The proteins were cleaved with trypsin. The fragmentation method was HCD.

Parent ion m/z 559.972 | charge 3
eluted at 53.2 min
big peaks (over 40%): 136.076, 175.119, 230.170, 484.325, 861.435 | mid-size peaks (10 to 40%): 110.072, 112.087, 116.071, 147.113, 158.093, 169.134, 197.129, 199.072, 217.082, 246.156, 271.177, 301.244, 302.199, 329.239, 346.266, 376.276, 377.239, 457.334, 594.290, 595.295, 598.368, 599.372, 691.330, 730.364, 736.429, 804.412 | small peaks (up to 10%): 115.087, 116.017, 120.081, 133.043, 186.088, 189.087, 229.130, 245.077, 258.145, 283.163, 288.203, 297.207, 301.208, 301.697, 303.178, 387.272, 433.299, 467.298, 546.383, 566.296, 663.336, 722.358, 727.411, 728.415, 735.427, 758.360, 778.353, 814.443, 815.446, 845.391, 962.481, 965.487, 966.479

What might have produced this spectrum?
1) VK[TMT6plex]YDESENPVIR | 99%

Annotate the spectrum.
immonium R-NH3 at 112.087 | immonium Y at 136.076 | y1-NH3 at 158.093 | y1 at 175.119 | cleaved tag at 230.170 | y2-NH3 at 271.177 | y2 at 288.203 | b3-H2O^2+ at 301.697 | y3 at 387.272 | b2 at 457.334 | y4-NH3 at 467.298 | y4 at 484.325 | y5 at 598.368 | y6 at 727.411 | b4 at 735.427 | y7 at 814.443 | y7 isotope at 815.446

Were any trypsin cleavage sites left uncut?
After K2; 1 in total.

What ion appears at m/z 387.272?
The ion y3 gives the peak at m/z 387.272; it corresponds to the last 3 residues (VIR), charge 1+.

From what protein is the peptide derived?
Mitochondrial import inner membrane translocase subunit TIM44 (CG11779-RA, H5V8E8), residues 291 to 302; the same sequence is also encoded elsewhere (other genes: 3).

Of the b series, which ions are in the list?
b2 and b4.